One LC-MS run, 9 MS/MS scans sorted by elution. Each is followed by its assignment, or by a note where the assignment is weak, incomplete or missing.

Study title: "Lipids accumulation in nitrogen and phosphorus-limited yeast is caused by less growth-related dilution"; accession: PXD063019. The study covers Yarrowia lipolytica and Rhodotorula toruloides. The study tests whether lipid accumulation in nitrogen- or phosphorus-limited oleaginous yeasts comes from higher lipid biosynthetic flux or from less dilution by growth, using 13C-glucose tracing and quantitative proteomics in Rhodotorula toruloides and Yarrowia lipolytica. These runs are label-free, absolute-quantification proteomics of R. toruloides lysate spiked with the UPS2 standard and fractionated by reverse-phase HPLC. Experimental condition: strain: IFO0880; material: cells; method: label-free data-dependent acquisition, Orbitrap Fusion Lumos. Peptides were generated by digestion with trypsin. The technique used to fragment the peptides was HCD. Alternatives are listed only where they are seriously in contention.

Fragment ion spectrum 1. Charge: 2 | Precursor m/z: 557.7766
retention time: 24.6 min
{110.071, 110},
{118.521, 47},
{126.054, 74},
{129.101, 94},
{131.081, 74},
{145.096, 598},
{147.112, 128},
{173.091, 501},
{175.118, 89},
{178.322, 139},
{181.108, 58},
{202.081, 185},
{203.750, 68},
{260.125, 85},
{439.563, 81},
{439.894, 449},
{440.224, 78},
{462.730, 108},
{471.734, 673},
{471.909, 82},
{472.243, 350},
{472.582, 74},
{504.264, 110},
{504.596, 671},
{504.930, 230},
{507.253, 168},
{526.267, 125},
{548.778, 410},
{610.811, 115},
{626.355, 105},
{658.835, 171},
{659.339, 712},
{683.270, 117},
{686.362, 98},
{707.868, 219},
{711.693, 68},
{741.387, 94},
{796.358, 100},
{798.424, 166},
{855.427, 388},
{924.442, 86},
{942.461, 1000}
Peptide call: TASGGDSAHALK (firm)
Annotation:
942.461	y10
471.734	y10(2+)
145.096	a2
173.091	b2
548.778	prec-18(2+)
855.427	y9
202.081	int SGG
507.253	y11(2+)
798.424	y8
147.112	y1
110.071	immonium H
462.730	y10-18(2+)
626.355	y6
129.101	y1-18
741.387	y7
924.442	y10-18
260.125	b3

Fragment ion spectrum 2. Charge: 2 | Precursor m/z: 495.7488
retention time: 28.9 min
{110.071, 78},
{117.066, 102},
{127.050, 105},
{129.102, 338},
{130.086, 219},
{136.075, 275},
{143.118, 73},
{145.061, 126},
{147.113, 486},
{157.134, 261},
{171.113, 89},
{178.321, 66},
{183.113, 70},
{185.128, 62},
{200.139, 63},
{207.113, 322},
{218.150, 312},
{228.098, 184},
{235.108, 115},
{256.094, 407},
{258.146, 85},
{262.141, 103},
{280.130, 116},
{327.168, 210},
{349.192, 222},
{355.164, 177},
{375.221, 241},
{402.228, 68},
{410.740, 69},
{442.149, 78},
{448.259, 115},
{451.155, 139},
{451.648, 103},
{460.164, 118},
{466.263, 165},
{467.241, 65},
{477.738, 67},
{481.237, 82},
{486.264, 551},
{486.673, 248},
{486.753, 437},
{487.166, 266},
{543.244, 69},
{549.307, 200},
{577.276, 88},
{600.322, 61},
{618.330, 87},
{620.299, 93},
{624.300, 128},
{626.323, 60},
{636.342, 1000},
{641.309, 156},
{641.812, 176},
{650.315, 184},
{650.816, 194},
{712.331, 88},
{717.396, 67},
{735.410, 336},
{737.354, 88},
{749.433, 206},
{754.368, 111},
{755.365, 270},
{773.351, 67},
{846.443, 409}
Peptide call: GSE(-h2o)VSTVMAK (fair); alternatively GS(-h2o)EVSTVMAK (speculative)
Annotation under the best match:
636.342	y6
147.113	y1
486.753	prec-18(2+)
846.443	y8
256.094	b3
129.102	y1-18
735.410	y7
218.150	y2
349.192	y3
130.086	y1-17
327.168	a4
549.307	y5
228.098	a3
355.164	b4
624.300	b7-18
145.061	b2
448.259	y4
127.050	b2-18
117.066	a2
618.330	y6-18
543.244	b6
717.396	y7-18
773.351	b8
467.241	y9(2+)
200.139	y2-18

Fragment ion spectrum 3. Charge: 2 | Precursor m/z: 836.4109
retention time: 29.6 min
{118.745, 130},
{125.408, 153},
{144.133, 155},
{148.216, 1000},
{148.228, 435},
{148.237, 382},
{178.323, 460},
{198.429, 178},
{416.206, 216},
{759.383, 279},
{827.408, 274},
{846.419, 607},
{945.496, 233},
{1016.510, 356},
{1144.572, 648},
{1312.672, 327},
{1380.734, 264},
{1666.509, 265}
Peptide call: QSSGPAGAAVSPDTTPTK (good)
Annotation:
1144.572	y12
846.419	y8
1016.510	y10
1312.672	y14
759.383	y7
827.408	prec-18(2+)
945.496	y9

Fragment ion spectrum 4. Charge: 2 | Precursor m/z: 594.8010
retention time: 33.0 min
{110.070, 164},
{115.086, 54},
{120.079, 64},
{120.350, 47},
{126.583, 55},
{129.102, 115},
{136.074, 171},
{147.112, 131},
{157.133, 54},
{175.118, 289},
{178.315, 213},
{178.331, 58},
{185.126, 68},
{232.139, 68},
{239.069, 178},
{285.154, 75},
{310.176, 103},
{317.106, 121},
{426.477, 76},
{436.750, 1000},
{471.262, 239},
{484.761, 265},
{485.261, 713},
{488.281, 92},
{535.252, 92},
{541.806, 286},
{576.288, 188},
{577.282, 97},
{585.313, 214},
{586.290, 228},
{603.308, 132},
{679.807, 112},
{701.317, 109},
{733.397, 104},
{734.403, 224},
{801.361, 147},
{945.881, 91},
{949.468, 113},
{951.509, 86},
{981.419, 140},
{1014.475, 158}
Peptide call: SNDLRDELAR (tentative)
Annotation:
436.750	y7(2+)
485.261	y8-18(2+)
175.118	y1
471.262	y4-17
586.290	b5
1014.475	b9
603.308	y5
317.106	b3
701.317	b6
488.281	y4
185.126	int LA
157.133	int LA-28

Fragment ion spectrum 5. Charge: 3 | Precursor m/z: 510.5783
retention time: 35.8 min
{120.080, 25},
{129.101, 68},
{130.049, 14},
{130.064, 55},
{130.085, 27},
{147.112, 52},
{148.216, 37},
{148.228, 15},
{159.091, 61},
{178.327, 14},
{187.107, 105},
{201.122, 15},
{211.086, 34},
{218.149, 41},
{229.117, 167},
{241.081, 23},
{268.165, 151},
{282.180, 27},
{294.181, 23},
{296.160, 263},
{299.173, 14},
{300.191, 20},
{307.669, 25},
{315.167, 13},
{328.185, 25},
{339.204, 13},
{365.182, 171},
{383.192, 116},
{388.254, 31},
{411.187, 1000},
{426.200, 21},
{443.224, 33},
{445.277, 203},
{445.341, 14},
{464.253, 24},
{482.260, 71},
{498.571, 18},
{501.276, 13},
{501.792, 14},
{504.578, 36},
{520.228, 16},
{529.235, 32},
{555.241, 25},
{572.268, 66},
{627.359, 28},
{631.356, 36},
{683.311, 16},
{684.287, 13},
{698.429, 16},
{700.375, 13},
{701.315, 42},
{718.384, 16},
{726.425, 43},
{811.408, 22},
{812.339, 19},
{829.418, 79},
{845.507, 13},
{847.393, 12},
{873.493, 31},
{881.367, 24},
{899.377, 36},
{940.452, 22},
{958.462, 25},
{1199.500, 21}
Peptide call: KGEQEEE(-h2o)SWGGLAK (fair); alternatively KGEQEEES(-h2o)WGGLAK (speculative)
Annotation under the best match:
445.277	y5
829.418	y8
129.101	y1-18
572.268	b5
159.091	immonium W
147.112	y1
701.315	b6
218.149	y2
899.377	b8
631.356	y6
504.578	prec-18(3+)
443.224	b4
388.254	y4
130.085	y1-17
555.241	b5-17
958.462	y9
307.669	y6-17(2+)
881.367	b8-18
811.408	y8-18
940.452	y9-18
1199.500	b11
426.200	b4-17
812.339	b7
683.311	b6-18
718.384	y7
201.122	y2-17
299.173	int GGLA
315.167	b3
700.375	y7-18
684.287	b6-17

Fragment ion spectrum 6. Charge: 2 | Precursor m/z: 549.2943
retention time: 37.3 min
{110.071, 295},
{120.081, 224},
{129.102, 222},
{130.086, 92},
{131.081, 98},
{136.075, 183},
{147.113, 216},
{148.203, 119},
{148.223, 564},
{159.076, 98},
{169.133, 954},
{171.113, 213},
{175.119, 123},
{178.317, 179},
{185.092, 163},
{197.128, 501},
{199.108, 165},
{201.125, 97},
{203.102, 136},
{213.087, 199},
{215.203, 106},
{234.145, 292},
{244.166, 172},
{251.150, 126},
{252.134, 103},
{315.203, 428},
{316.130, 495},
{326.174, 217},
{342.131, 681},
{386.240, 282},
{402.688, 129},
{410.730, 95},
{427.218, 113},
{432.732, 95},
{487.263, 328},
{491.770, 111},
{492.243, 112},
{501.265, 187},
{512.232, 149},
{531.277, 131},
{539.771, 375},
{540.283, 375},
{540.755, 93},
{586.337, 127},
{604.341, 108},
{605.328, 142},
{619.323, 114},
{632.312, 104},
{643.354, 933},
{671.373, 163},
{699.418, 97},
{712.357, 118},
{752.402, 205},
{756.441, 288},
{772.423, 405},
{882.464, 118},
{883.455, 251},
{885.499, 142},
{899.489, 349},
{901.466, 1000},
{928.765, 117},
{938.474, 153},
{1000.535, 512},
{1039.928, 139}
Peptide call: PVETAVDAPAK (firm)
Annotation:
901.466	y9
169.133	a2
1000.535	y10
197.128	b2
315.203	y3
772.423	y8
386.240	y4
883.455	y9-18
129.102	y1-18
326.174	b3
147.113	y1
501.265	y5
671.373	y7
712.357	b7
427.218	b4
491.770	y10-18(2+)
201.125	y2-17
130.086	y1-17

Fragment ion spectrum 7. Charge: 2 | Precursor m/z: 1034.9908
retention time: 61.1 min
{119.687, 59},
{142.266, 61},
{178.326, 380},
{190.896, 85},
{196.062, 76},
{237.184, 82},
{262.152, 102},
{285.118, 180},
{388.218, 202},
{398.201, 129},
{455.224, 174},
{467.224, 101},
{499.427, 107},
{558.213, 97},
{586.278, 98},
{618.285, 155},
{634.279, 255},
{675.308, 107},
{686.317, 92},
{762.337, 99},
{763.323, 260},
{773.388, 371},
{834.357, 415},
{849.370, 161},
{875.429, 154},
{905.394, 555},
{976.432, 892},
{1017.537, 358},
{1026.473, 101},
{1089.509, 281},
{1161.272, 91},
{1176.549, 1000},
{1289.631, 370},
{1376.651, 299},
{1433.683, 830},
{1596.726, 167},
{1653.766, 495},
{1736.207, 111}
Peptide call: SASGLGYGSISIAAAEGGEESR (firm)
Annotation:
1176.549	y12
976.432	y10
1433.683	y15
905.394	y9
1653.766	y17
834.357	y8
1289.631	y13
1376.651	y14
1089.509	y11
763.323	y7
634.279	y6
285.118	b4-18
455.224	b6-18
618.285	b7-18
875.429	b10-18
398.201	b5-18
675.308	b8-18
262.152	y2
1026.473	prec-17(2+)
762.337	b9-18

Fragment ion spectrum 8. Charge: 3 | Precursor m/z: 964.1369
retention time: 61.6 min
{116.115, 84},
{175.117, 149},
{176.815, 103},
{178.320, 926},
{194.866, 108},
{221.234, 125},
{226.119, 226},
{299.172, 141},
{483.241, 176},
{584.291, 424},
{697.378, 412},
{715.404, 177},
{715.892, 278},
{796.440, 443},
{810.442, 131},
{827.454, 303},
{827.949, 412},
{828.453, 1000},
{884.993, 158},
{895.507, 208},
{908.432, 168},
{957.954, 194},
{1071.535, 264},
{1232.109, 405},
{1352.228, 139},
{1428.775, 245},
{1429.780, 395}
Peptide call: EGLQSAYQVVEDKPTGAC(triox)AVVITGHNR (speculative)
Annotation:
796.440	y7
584.291	y5
697.378	y6
1232.109	y23(2+)
1071.535	y20(2+)
895.507	y8
957.954	y18(2+)
483.241	y4
908.432	y17(2+)
175.117	y1
299.172	int GLQ

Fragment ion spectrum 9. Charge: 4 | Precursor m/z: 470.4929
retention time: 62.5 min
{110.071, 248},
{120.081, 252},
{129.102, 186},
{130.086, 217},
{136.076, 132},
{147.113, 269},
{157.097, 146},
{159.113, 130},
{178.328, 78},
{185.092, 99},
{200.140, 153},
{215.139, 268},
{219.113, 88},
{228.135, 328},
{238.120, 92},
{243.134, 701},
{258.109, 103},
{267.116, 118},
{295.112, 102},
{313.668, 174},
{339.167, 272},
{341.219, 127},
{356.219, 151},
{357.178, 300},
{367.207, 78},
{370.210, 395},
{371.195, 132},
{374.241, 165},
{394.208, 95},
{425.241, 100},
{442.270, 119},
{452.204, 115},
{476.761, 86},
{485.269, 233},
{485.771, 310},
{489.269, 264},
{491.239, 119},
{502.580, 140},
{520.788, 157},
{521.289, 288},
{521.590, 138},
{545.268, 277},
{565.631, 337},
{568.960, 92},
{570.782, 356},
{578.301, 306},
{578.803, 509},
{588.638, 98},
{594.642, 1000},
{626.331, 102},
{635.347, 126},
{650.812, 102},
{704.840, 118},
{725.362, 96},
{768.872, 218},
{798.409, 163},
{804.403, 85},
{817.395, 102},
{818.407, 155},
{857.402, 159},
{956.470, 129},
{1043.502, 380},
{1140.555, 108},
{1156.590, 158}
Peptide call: PSVFRPC(nem)IDLHN(deam)GAVK (firm)
Annotation:
594.642	y15(3+)
370.210	y7(2+)
570.782	b9(2+)
565.631	y14(3+)
228.135	int GAV
545.268	b14(3+)
147.113	y1
489.269	y5
120.081	immonium F
110.071	immonium H
130.086	y1-17
129.102	y1-18
313.668	y6(2+)
374.241	y4
798.409	y13(2+)
157.097	a2
502.580	b12(3+)
521.590	b13(3+)
159.113	y3(2+)
1140.555	b9
817.395	b14(2+)
626.331	y6
185.092	b2